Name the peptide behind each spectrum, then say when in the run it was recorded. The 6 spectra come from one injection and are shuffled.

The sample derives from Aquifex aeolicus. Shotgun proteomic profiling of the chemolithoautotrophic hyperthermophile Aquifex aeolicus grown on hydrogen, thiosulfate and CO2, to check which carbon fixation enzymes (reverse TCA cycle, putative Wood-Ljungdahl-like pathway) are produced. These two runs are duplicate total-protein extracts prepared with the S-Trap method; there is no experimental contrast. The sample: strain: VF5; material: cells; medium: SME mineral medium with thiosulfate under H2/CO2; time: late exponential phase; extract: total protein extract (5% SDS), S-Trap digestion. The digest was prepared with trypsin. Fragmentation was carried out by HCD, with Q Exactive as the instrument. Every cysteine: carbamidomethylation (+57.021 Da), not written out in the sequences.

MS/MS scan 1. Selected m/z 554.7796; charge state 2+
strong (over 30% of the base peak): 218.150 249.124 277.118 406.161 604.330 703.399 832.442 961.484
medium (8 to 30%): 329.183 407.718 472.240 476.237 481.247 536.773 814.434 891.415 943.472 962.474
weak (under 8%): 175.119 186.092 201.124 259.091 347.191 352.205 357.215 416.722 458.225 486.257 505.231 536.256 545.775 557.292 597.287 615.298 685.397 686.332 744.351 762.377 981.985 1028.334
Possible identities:
- FEEVKEEAK (near certain, 99%)
Labelled peaks: 201.12 -> y2-NH3; 218.15 -> y2; 249.12 -> a2; 259.09 -> internal-EE; 277.12 -> b2; 329.18 -> y3-H2O; 347.19 -> y3; 352.21 -> y6^2+; 357.22 -> internal-EVK; 406.16 -> b3; 407.72 -> y7-H2O^2+; 416.72 -> y7^2+; 458.23 -> y4-H2O; 472.24 -> y8-H2O^2+; 476.24 -> y4; 481.25 -> y8^2+; 486.26 -> internal-EEVK; 505.23 -> b4; 545.78 -> precursor-H2O^2+; 604.33 -> y5; 703.40 -> y6; 744.35 -> b6-H2O; 814.43 -> y7-H2O; 832.44 -> y7; 891.42 -> b7; 943.47 -> y8-H2O; 961.48 -> y8
Retention time: 25.9 min

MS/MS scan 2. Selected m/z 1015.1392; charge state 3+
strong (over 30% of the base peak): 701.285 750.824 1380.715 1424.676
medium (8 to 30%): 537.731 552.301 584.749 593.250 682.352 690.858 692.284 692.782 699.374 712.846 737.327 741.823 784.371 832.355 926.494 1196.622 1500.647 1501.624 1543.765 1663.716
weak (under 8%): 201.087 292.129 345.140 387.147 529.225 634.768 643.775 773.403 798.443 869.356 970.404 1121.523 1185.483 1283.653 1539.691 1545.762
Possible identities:
- HYHNTTDTSQTDVYPSGNVQVFYELK (near certain, 99%)
Labelled peaks: 345.14 -> internal-QTD; 529.23 -> b9^2+; 552.30 -> y4; 593.25 -> b10^2+; 634.77 -> b11-H2O^2+; 643.78 -> b11^2+; 682.35 -> y5-NH3; 690.86 -> y12^2+; 692.28 -> b12-H2O^2+; 692.78 -> b12-NH3^2+; 699.37 -> y5; 701.29 -> b12^2+; 741.82 -> b13-H2O^2+; 750.82 -> b13^2+; 798.44 -> y6; 832.36 -> b14^2+; 869.36 -> b7; 926.49 -> y7; 970.40 -> b8; 1185.48 -> b10; 1196.62 -> y10; 1283.65 -> y11; 1380.72 -> y12; 1500.65 -> b13; 1543.77 -> y13; 1663.72 -> b14
Retention time: 114.8 min

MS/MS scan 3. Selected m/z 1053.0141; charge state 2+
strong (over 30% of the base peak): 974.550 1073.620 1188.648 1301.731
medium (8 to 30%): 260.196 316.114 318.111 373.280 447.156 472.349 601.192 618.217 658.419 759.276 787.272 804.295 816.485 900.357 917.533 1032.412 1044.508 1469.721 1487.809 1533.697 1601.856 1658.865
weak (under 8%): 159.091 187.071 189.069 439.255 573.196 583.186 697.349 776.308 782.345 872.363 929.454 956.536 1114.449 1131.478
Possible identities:
- MGEEGNWLDVGTGTGEVLLK (near certain, 99%)
Labelled peaks: 159.09 -> imm. W; 187.07 -> internal-GE; 189.07 -> b2; 260.20 -> y2; 316.11 -> internal-GEE; 318.11 -> b3; 373.28 -> y3; 447.16 -> b4; 472.35 -> y4; 601.19 -> b6-NH3; 618.22 -> b6; 658.42 -> y6; 776.31 -> a7; 787.27 -> b7-NH3; 804.30 -> b7; 816.49 -> y8; 900.36 -> b8-NH3; 917.53 -> y9; 956.54 -> y10-H2O; 974.55 -> y10; 1032.41 -> b9; 1044.51 -> precursor-NH3^2+; 1073.62 -> y11; 1114.45 -> b10-NH3; 1131.48 -> b10; 1188.65 -> y12; 1301.73 -> y13; 1487.81 -> y14; 1601.86 -> y15; 1658.87 -> y16
Retention time: 135.6 min

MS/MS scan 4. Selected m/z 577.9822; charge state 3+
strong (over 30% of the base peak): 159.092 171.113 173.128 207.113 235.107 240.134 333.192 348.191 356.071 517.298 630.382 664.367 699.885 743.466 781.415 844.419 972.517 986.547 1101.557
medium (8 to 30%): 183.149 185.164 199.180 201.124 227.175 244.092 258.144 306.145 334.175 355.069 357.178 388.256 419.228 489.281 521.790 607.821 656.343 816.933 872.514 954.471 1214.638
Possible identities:
- VAYALIEKPEEGVWK (near certain, 99%)
Labelled peaks: 159.09 -> imm. W; 171.11 -> b2; 199.18 -> internal-LI-CO; 207.11 -> internal-AY-CO; 227.18 -> internal-LI; 235.11 -> internal-AY; 240.13 -> internal-EK-H2O; 258.14 -> internal-EK; 306.15 -> internal-AYA; 333.19 -> y2; 334.18 -> b3; 348.19 -> internal-YAL; 419.23 -> internal-AYAL; 489.28 -> y4; 607.82 -> y10^2+; 664.37 -> y11^2+; 699.89 -> y12^2+; 781.42 -> y13^2+; 816.93 -> y14^2+; 844.42 -> y7; 972.52 -> y8; 1101.56 -> y9; 1214.64 -> y10
Another precursor seems to contribute: GINELIELQK (2+, m/z 578.83): 388.26 -> y3; 517.30 -> y4; 630.38 -> y5; 743.47 -> y6; 986.55 -> y8
Retention time: 109.1 min

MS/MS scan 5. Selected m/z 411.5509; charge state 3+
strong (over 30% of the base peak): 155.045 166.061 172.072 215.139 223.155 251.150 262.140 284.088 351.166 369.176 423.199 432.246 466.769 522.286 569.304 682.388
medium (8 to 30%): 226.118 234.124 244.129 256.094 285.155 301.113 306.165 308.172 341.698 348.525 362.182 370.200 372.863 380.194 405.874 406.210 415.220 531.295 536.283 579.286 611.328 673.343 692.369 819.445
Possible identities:
- GNEIHIHGIDK (near certain, 99%)
Labelled peaks: 155.05 -> b2-NH3; 172.07 -> b2; 223.16 -> internal-IH-CO; 244.13 -> y2-H2O; 251.15 -> internal-IH; 262.14 -> y2; 284.09 -> b3-NH3; 285.16 -> y5^2+; 301.11 -> b3; 308.17 -> internal-IHG; 341.70 -> y6^2+; 362.18 -> internal-EIH-H2O; 380.19 -> internal-EIH; 405.87 -> precursor-NH3^3+; 406.21 -> precursor-NH3^3+ iso1; 415.22 -> y4-NH3; 423.20 -> internal-HGID; 432.25 -> y4; 466.77 -> y8^2+; 522.29 -> y9-H2O^2+; 531.30 -> y9^2+; 569.30 -> y5; 682.39 -> y6; 819.45 -> y7
Retention time: 42.9 min

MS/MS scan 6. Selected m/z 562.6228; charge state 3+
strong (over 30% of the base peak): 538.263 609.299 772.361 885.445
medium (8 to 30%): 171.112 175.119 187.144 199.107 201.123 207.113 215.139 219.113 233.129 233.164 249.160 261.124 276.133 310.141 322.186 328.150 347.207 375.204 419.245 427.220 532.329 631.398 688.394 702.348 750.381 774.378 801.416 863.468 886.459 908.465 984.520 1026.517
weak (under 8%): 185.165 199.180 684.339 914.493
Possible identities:
- FAGVPTEVIYASEFR (near certain, 99%)
Labelled peaks: 171.11 -> internal-PT-CO; 175.12 -> y1; 199.11 -> internal-PT; 219.11 -> b2; 261.12 -> y4-NH3^2+; 276.13 -> b3; 310.14 -> internal-PTE-H2O; 322.19 -> y2; 328.15 -> internal-PTE; 347.21 -> a4; 375.20 -> b4; 427.22 -> internal-VPTE; 538.26 -> y4; 609.30 -> y5; 684.34 -> b7-H2O; 702.35 -> b7; 772.36 -> y6; 801.42 -> b8; 885.45 -> y7; 914.49 -> b9; 984.52 -> y8
Retention time: 132.5 min